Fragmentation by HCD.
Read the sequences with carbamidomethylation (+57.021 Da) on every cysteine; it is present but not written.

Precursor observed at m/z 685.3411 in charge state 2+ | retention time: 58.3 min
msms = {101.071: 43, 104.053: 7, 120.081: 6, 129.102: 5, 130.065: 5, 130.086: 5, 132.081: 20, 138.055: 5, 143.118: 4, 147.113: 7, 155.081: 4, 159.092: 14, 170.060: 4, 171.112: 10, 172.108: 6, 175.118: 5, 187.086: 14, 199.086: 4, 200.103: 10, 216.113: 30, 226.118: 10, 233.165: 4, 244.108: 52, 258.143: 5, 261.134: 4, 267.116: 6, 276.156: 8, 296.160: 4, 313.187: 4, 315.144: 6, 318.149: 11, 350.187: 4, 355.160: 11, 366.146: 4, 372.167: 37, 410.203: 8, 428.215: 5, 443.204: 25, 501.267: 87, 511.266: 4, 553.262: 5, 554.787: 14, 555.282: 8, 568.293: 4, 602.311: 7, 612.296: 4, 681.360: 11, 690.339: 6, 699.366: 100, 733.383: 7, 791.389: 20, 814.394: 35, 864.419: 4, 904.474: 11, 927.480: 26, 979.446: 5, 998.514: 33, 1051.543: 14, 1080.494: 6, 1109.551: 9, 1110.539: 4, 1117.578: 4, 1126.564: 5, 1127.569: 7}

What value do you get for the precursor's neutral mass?
1368.668 Da, which is the difference m/z − 1.00728 multiplied by 2.

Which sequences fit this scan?
GWQALDPTPQEK
Est. probability: 0.99

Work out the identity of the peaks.
y6+ at 699.366; y4+ at 501.267; b2+ at 244.108; immonium Q at 101.071; b3+ at 372.167; y7+ at 814.394; y9+ at 998.514; a2+ at 216.113; y8+ at 927.480; b4+ at 443.204; y10-H2O++ at 554.787; immonium W at 159.092; int PQE at 355.160; y6-H2O+ at 681.360; int PQ at 226.118; int QA at 200.103; y10-NH3+ at 1109.551; y10-NH3++ at 555.282; y2+ at 276.156; y1+ at 147.113; y10+ 13C at 1127.569; y5+ at 602.311; int WQ at 315.144; int QA-CO at 172.108; y10+ at 1126.564; y1-H2O+ at 129.102; int QALD at 428.215; int PTPQE at 553.262; y1-NH3+ at 130.086; y2-H2O+ at 258.143; int PTP at 296.160; y6++ at 350.187; int QAL at 313.187
Another precursor seems to contribute: VAM(+15.99)FLTDSNNIK (2+), giving b2+ at 171.112; b3+ at 318.149; y6+ at 690.339; y7+ at 791.389; y8+ at 904.474; y9+ at 1051.543